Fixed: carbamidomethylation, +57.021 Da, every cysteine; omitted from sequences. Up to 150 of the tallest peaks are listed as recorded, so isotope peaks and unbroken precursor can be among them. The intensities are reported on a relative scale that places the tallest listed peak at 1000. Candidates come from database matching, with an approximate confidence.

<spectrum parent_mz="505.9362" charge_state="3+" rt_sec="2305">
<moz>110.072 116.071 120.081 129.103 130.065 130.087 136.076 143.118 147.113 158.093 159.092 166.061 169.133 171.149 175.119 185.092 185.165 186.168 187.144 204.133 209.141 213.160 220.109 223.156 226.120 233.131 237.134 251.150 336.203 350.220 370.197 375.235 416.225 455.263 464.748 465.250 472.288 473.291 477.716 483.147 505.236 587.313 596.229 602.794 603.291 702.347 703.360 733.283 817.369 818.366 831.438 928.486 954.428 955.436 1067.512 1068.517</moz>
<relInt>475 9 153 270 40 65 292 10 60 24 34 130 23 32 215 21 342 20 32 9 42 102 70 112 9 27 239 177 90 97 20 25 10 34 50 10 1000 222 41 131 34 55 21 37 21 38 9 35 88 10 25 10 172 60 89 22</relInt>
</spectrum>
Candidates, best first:
1) LVVHLHDDDPSIR | 99%
PTMs: none
Formula: C66H106N20O21
Calculated mass: 1514.7841 Da
Share of listed intensity explained: 73%
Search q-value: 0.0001
Measured neutral mass: 1514.787 Da
Stretches of unproven order: L1-V2, S11-I12
Annotation: y1 (175.119) | y3 (375.235) | y4 (472.288) | y5 (587.313) | y6 (702.347) | y7 (817.369) | y8 (954.428) | y8^2+ (477.716) | y9 (1067.512) | y10^2+ (602.794) | b2 (213.160) | b6^2+ (350.220) | y1-NH3 (158.093) | y4-NH3 (455.263) | a2 (185.165) | int(PS) (185.092) | int(VH-CO) (209.141) | int(HL-CO) (223.156) | int(VH) (237.134) | int(HL) (251.150) | int(VVH) (336.203) | int(HDDD) (483.147) | imm. H (110.072) | a2 isotope (186.168) | y4 isotope (473.291) | y10^2+ isotope (603.291) | y7 isotope (818.366) | y8 isotope (955.436) | y9 isotope (1068.517)

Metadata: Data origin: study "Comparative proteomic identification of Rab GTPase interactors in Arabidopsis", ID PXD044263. Biological source: Arabidopsis thaliana. enzyme=trypsin. Instrument of acquisition: Q Exactive.